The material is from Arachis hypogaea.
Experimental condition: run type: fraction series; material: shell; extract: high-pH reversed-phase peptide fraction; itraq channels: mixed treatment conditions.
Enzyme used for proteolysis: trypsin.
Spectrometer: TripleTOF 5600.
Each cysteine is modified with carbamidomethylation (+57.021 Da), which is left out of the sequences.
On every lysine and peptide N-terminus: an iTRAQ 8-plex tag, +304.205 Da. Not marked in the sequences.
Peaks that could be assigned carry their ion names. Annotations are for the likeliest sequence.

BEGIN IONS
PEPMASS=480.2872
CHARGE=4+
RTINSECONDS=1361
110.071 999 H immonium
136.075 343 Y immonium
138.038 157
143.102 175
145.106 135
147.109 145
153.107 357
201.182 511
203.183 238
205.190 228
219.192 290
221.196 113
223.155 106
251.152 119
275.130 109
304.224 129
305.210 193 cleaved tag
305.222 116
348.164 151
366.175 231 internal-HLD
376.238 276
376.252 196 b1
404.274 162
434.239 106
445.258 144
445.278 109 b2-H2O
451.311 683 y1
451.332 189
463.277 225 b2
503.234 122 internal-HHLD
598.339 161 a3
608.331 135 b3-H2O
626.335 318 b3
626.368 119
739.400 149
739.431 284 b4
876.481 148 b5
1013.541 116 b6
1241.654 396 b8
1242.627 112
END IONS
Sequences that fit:
1. ASYLHHLDLLK - near certain
Calculated mass: 1917.1297 Da | Precursor error: -5.2 ppm | Observed mass: 1917.120 Da